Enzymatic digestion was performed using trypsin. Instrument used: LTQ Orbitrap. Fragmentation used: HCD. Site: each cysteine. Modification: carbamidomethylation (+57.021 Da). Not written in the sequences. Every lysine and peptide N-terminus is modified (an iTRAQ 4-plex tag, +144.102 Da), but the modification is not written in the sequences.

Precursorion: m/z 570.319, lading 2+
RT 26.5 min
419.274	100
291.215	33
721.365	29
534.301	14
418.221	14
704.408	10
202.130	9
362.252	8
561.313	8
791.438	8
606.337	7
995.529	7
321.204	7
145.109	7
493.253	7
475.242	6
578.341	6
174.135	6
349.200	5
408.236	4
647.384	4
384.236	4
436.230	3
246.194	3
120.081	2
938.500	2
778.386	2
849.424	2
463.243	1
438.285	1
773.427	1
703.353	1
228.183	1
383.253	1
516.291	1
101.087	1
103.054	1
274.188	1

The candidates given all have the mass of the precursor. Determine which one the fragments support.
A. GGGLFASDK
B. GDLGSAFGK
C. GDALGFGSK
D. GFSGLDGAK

Option D.

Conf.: almost certain, 99%
Ion assignments: 291.22 (y1), 362.25 (y2), 419.27 (y3), 534.30 (y4), 647.38 (y5), 704.41 (y6), 791.44 (y7), 938.50 (y8), 202.13 (b1), 349.20 (b2), 436.23 (b3), 493.25 (b4), 606.34 (b5), 721.37 (b6), 778.39 (b7), 849.42 (b8), 274.19 (y1-17), 516.29 (y4-18), 773.43 (y7-18), 418.22 (b3-18), 475.24 (b4-18), 703.35 (b6-18), 174.14 (a1), 321.20 (a2), 408.24 (a3), 578.34 (a5), 561.31 (parent-18^2), 120.08 (immonium F), 145.11 (whole tag)